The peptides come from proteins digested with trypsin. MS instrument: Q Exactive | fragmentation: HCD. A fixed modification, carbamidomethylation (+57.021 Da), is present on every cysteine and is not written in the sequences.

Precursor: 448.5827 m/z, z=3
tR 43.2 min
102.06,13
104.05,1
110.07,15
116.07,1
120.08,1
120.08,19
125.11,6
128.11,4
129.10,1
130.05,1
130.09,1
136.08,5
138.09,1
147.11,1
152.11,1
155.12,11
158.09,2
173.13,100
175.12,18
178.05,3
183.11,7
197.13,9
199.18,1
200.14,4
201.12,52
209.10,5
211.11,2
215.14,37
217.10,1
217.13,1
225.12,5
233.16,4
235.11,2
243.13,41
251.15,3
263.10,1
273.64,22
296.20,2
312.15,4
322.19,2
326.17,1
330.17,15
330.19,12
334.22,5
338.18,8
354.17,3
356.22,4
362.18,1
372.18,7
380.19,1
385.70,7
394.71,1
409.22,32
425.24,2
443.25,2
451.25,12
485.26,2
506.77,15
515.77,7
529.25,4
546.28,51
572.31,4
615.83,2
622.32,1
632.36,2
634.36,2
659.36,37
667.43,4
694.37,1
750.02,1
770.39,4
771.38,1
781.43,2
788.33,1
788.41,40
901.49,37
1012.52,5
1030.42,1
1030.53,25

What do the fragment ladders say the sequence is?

The precursor at m/z 448.5827, charge 3+, has a neutral mass of 1342.726 Da.

y series, reading in from the C-terminus, initial value water plus a proton (19.018):
y1 175.12: +156.10 = R
y2 338.18: +163.06 = Y
y3 409.22: +71.04 = A
y4 546.28: +137.06 = H
y5 659.36: +113.08 = L/I
y6 788.41: +129.05 = E
y7 901.49: +113.08 = L/I
y8 1030.53: +129.04 = E
Last y ion to whole peptide (MH+): 313.20 = an open gap

b ions: N-terminus first, starting mass one proton (1.007):
b2 201.12: +200.11 = a gap that may be L/I + S, or T + V (this step gives no order)
b4 443.25: +242.13 = a gap that may be E + L/I, or K + N (this step gives no order)

Across the two ladders, b 201.12 to the complement of y 1030.53: 113.09 = L/I

From these steps alone: [gap 200.11]LELELHAYR. L = Leu or Ile.

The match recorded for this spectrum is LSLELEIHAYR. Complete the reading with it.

The gap of 200.11 is LS, calculated 200.116.
The peptide's calculated mass is 1342.725 Da.

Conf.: 99%
Annotation:
175.12 → y(1)
338.18 → y(2)
409.22 → y(3)
546.28 → y(4)
273.64 → y(4)²⁺
659.36 → y(5)
330.19 → y(5)²⁺
788.41 → y(6)
394.71 → y(6)²⁺
901.49 → y(7)
451.25 → y(7)²⁺
1030.53 → y(8)
515.77 → y(8)²⁺
572.31 → y(9)²⁺
615.83 → y(10)²⁺
201.12 → b(2)
443.25 → b(4)
158.09 → y(1)-NH3
529.25 → y(4)-NH3
770.39 → y(6)-H2O
771.38 → y(6)-NH3
385.70 → y(6)-H2O²⁺
1012.52 → y(8)-H2O
506.77 → y(8)-H2O²⁺
183.11 → b(2)-H2O
296.20 → b(3)-H2O
425.24 → b(4)-H2O
173.13 → a(2)
209.10 → internal-HA
215.14 → internal-LE-CO
225.12 → internal-LE-H2O
235.11 → internal-AY
243.13 → internal-LE
251.15 → internal-IH
312.15 → internal-SLE-H2O
322.19 → internal-IHA
330.17 → internal-SLE
354.17 → internal-ELE-H2O
356.22 → internal-LEL
362.18 → internal-EIH-H2O
372.18 → internal-ELE
380.19 → internal-EIH
485.26 → internal-LELE
102.06 → imm(E)
110.07 → imm(H)
136.08 → imm(Y)